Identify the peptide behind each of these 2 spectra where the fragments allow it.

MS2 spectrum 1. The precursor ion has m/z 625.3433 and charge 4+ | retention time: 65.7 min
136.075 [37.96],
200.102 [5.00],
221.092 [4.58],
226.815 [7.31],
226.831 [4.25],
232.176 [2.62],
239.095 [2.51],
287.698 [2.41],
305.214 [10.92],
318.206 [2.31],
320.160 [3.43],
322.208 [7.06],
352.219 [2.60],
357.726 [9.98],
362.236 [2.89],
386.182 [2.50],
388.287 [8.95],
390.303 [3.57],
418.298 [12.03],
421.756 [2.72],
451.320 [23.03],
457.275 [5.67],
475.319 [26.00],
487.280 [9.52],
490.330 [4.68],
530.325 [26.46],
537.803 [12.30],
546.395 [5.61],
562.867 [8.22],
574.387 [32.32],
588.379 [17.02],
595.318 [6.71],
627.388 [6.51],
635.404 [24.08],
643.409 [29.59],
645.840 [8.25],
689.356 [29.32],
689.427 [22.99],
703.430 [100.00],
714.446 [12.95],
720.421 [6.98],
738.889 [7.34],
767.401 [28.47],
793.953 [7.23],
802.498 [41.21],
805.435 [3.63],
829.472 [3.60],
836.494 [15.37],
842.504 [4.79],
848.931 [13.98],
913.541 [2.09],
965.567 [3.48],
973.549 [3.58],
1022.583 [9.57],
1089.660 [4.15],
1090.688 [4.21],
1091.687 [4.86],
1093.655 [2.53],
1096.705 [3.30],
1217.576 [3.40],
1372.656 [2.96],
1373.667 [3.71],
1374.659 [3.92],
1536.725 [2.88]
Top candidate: [+304.2071]-IGVEVYGVSTDTHFTHK[+304.2071]
Conf.: 0.65
Not ruled out: [+304.2071]-LGVEVYGVSTDTHFTHK[+304.2071] (0.35)
Mass alone cannot separate the I and L versions.
Precursor neutral mass: 2497.344 Da
Fragment ions, assuming the first:
136.075 [37.96] = imm Y,
200.102 [5.00] = ?,
221.092 [4.58] = int. YG,
226.815 [7.31] = ?,
226.831 [4.25] = ?,
232.176 [2.62] = ?,
239.095 [2.51] = ?,
287.698 [2.41] = ?,
305.214 [10.92] = cleaved tag,
318.206 [2.31] = ?,
320.160 [3.43] = int. VYG,
322.208 [7.06] = ?,
352.219 [2.60] = ?,
357.726 [9.98] = ?,
362.236 [2.89] = ?,
386.182 [2.50] = int. THF,
388.287 [8.95] = ?,
390.303 [3.57] = a1,
418.298 [12.03] = b1,
421.756 [2.72] = ?,
451.320 [23.03] = y1,
457.275 [5.67] = ?,
475.319 [26.00] = b2,
487.280 [9.52] = y5 2+,
490.330 [4.68] = ?,
530.325 [26.46] = ?,
537.803 [12.30] = y6 2+,
546.395 [5.61] = a3,
562.867 [8.22] = ?,
574.387 [32.32] = b3,
588.379 [17.02] = y2,
595.318 [6.71] = y7 2+,
627.388 [6.51] = ?,
635.404 [24.08] = ?,
643.409 [29.59] = ?,
645.840 [8.25] = y8 2+,
689.356 [29.32] = y9 2+,
689.427 [22.99] = y3,
703.430 [100.00] = b4,
714.446 [12.95] = ?,
720.421 [6.98] = ?,
738.889 [7.34] = y10 2+,
767.401 [28.47] = y11 2+,
793.953 [7.23] = ?,
802.498 [41.21] = b5,
805.435 [3.63] = ?,
829.472 [3.60] = ?,
836.494 [15.37] = y4,
842.504 [4.79] = ?,
848.931 [13.98] = y12 2+,
913.541 [2.09] = ?,
965.567 [3.48] = b6,
973.549 [3.58] = y5,
1022.583 [9.57] = b7,
1089.660 [4.15] = ?,
1090.688 [4.21] = ?,
1091.687 [4.86] = ?,
1093.655 [2.53] = ?,
1096.705 [3.30] = ?,
1217.576 [3.40] = ?,
1372.656 [2.96] = ?,
1373.667 [3.71] = ?,
1374.659 [3.92] = ?,
1536.725 [2.88] = ?
Likely co-fragmented peptide: [+304.2071]-GPAIAQAFDAEGK[+304.2071]PSK[+304.2071], charge 4, m/z 625.61; its peaks: 530.325 (b3), 635.404 (y3), 643.409 (b4), 714.446 (b5), 842.504 (b6), 913.541 (b7)

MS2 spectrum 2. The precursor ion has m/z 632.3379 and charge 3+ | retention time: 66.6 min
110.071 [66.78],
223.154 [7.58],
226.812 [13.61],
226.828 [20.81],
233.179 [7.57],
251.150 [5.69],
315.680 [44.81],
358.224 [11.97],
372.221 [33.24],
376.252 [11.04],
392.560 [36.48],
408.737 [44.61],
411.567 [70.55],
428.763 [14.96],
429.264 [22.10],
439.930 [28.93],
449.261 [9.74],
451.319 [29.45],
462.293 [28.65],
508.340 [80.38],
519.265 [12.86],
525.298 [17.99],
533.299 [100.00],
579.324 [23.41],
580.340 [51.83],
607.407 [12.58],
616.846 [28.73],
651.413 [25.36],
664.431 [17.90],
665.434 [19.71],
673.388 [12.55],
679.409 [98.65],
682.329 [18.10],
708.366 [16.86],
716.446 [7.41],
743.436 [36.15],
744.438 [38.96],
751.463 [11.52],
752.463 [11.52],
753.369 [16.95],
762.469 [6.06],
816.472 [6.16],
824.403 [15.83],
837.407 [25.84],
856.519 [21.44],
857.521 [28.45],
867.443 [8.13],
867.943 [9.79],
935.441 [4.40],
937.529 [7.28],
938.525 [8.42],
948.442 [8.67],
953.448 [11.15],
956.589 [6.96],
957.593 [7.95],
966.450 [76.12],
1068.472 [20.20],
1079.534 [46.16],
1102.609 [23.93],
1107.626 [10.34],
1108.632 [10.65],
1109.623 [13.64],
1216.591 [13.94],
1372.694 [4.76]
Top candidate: [+304.2071]-AFGVHIEEEGLAYR
Conf.: 0.99
Mods: a TMTpro tag on the N-terminus
Formula: C80[13C]7H132N20[15N]2O25
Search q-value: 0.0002
Source protein: Alkyl hydroperoxide reductase C (ahpC, Q6MK92)
Taxon: Bdellovibrio bacteriovorus
Precursor neutral mass: 1893.992 Da
Stretches of unproven order: G10-R14
Fragment ions:
110.071 [66.78] = imm H,
223.154 [7.58] = ?,
226.812 [13.61] = ?,
226.828 [20.81] = ?,
233.179 [7.57] = ?,
251.150 [5.69] = ?,
315.680 [44.81] = ?,
358.224 [11.97] = ?,
372.221 [33.24] = ?,
376.252 [11.04] = b1,
392.560 [36.48] = ?,
408.737 [44.61] = b5 2+,
411.567 [70.55] = ?,
428.763 [14.96] = ?,
429.264 [22.10] = ?,
439.930 [28.93] = ?,
449.261 [9.74] = ?,
451.319 [29.45] = ?,
462.293 [28.65] = ?,
508.340 [80.38] = ?,
519.265 [12.86] = ?,
525.298 [17.99] = ?,
533.299 [100.00] = ?,
579.324 [23.41] = y5,
580.340 [51.83] = b3,
607.407 [12.58] = ?,
616.846 [28.73] = ?,
651.413 [25.36] = a4,
664.431 [17.90] = ?,
665.434 [19.71] = ?,
673.388 [12.55] = ?,
679.409 [98.65] = b4,
682.329 [18.10] = ?,
708.366 [16.86] = y6,
716.446 [7.41] = ?,
743.436 [36.15] = ?,
744.438 [38.96] = ?,
751.463 [11.52] = ?,
752.463 [11.52] = ?,
753.369 [16.95] = ?,
762.469 [6.06] = ?,
816.472 [6.16] = b5,
824.403 [15.83] = ?,
837.407 [25.84] = y7,
856.519 [21.44] = ?,
857.521 [28.45] = ?,
867.443 [8.13] = ?,
867.943 [9.79] = ?,
935.441 [4.40] = ?,
937.529 [7.28] = ?,
938.525 [8.42] = ?,
948.442 [8.67] = y8-H2O,
953.448 [11.15] = ?,
956.589 [6.96] = ?,
957.593 [7.95] = ?,
966.450 [76.12] = y8,
1068.472 [20.20] = ?,
1079.534 [46.16] = y9,
1102.609 [23.93] = ?,
1107.626 [10.34] = ?,
1108.632 [10.65] = ?,
1109.623 [13.64] = ?,
1216.591 [13.94] = y10,
1372.694 [4.76] = y12

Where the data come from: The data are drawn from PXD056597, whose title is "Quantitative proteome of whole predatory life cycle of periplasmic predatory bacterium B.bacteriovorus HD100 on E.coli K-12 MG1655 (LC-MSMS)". Species: Bdellovibrio bacteriovorus HD100. The sample was digested using trypsin. The instrument used was Orbitrap Fusion Lumos.